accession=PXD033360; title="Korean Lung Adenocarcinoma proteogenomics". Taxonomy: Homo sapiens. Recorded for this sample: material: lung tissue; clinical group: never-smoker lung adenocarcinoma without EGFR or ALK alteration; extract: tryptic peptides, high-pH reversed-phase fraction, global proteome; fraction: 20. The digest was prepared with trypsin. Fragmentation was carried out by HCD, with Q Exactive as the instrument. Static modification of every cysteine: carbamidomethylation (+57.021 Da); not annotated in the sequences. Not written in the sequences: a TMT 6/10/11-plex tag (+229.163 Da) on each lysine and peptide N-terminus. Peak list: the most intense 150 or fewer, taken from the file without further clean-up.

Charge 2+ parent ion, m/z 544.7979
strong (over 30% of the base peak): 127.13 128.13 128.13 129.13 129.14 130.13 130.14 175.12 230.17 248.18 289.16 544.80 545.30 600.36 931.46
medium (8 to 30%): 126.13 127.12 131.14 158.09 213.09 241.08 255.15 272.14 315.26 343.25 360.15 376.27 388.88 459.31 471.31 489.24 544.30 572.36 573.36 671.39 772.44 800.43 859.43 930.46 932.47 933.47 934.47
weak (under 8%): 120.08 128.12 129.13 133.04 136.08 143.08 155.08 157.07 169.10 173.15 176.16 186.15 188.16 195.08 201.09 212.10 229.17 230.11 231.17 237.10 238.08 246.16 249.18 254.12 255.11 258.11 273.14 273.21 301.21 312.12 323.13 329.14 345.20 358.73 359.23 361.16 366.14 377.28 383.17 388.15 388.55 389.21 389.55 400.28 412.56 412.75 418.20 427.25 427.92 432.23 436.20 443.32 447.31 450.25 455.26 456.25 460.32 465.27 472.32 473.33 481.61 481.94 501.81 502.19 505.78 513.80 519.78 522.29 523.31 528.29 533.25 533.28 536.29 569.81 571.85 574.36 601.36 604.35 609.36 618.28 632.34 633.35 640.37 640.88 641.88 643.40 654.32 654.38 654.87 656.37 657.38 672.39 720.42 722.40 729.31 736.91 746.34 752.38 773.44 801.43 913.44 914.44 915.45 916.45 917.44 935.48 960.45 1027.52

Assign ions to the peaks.
175.12 = y1 +R, 289.16 = y2 +N, 418.20 = y3 +E, 489.24 = y4 +A, 618.28 = y5 +E, 746.34 = y6 +Q, 343.25 = b1 +L, 471.31 = b2 +Q, 600.36 = b3 +E, 671.39 = b4 +A, 800.43 = b5 +E, 158.09 = y1-NH3, 272.14 = y2-NH3, 729.31 = y6-NH3, 315.26 = a1, 443.32 = a2, 572.36 = a3, 643.40 = a4, 772.44 = a5, 536.29 = prec-NH3++, 544.80 = prec++, 329.14 = QEA internal, 230.17 = intact tag, 126.13 = reporter ion, 127.12 = reporter ion, 127.13 = reporter ion, 128.12 = reporter ion, 128.13 = reporter ion, 128.13 = reporter ion, 129.13 = reporter ion, 129.13 = reporter ion, 129.14 = reporter ion, 130.13 = reporter ion, 130.14 = reporter ion, 131.14 = reporter ion, 231.17 = intact tag M+1, 273.14 = y2-NH3 M+1, 472.32 = b2 M+1, 545.30 = prec++ M+1, 601.36 = b3 M+1, 672.39 = b4 M+1, 773.44 = a5 M+1, 801.43 = b5 M+1

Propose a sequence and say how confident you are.
LQEAENR (99%)

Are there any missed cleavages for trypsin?
No missed sites.

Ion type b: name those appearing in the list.
b1, b2, b3, b4 and b5.

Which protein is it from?
TATA element modulatory factor (TMF1, P82094), residues 750 to 756.

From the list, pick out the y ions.
y1, y2, y3, y4, y5 and y6.